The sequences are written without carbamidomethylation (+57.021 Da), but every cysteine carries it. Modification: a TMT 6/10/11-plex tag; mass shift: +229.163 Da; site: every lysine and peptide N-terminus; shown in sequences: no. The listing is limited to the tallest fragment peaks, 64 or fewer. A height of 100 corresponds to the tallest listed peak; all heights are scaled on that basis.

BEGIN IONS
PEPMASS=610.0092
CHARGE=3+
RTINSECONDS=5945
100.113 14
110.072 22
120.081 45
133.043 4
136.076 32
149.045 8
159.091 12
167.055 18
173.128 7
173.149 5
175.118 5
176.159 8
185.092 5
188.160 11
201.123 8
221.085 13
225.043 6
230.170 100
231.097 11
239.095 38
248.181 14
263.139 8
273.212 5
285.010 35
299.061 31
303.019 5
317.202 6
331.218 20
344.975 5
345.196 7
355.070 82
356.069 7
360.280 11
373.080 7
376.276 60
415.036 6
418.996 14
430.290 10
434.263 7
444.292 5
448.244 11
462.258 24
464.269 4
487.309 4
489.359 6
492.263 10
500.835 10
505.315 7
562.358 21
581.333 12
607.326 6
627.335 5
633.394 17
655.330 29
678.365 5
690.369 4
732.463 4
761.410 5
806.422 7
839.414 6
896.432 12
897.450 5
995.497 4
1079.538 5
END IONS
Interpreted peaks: 120.081 immonium F; 136.076 immonium Y; 159.091 immonium W; 230.170 intact tag; 317.202 y3++; 345.196 b1; 376.276 y1; 464.269 a2; 492.263 b2; 562.358 y2; 627.335 a3; 633.394 y3; 655.330 b3; 732.463 y4; 839.414 b5; 896.432 b6; 995.497 b7
Best hit: DFYPSGVTVAWK
Probability: 0.99
Chemical formula: C82[13C]8H132N16[15N]2O22 | Monoisotopic mass: 1826.9973 Da | Precursor mass error: +4.6 ppm | Termini: one end was not made by the enzyme

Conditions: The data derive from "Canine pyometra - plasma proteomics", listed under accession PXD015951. The sample under study is from Canis lupus familiaris. Lithium-heparin plasma; BCA, reduction (DTT), alkylation (IAA), acetone precipitation, trypsin digestion; TMT sixplex labelling with pooled internal standard at 126; nanoLC C18 50 cm, 120 min gradient; Q Exactive Plus DDA Top8 positive mode, HCD. Sample conditions: material: blood plasma. Proteins were cut into peptides with trypsin. These spectra were measured on Q Exactive Plus.